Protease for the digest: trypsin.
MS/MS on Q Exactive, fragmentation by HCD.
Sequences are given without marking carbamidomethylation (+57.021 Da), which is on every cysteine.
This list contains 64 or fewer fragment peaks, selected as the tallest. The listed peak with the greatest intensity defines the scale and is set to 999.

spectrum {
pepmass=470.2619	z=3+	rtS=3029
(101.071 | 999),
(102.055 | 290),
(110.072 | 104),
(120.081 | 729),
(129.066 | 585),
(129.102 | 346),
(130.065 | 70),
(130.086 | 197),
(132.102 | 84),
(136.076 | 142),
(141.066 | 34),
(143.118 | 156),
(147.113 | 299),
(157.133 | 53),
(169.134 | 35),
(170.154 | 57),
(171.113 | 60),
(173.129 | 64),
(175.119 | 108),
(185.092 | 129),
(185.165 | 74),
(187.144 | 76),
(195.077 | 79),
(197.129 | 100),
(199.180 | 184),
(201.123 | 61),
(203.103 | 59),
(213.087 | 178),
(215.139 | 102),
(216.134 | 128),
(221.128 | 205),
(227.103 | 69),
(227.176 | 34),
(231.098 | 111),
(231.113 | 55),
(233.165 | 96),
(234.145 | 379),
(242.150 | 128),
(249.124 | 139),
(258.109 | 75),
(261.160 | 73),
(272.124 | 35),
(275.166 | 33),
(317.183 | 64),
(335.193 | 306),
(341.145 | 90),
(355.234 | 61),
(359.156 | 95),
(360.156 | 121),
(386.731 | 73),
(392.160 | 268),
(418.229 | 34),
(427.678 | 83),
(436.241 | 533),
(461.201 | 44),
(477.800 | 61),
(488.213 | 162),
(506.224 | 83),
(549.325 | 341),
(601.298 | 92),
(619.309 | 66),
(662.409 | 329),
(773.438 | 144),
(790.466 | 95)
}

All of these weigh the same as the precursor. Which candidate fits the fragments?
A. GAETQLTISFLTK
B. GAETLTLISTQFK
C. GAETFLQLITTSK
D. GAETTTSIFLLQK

Best fit: C
Match counts for b and y ions: 4 for A, 4 for B, 13 for C and 5 for D.

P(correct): 0.99
Identified fragments:
mz,ion
101.071,a2
120.081,immonium F
129.066,b2
436.241,y4
234.145,y2
129.102,y1-H2O
549.325,y5
662.409,y6
335.193,y3
147.113,y1
102.055,immonium E
221.128,int(TF-CO)
130.086,y1-NH3
199.180,int(LI-CO)
213.087,int(ET-H2O)
488.213,b5-H2O
773.438,y7-NH3
249.124,int(TF)
185.092,int(TT-H2O)
216.134,y2-H2O
242.150,int(LQ)
231.098,int(ET)
215.139,int(IT)
197.129,int(IT-H2O)
233.165,int(FL-CO)
359.156,b4
790.466,y7
601.298,b6-H2O
341.145,b4-H2O
506.224,b5
187.144,int(IT-CO)
258.109,b3
261.160,int(FL)
386.731,y7-H2O++
619.309,b6
317.183,y3-H2O
355.234,int(LQL)
203.103,int(TT)
231.113,int(TF-H2O)
227.176,int(LI)
418.229,y4-H2O
275.166,y5++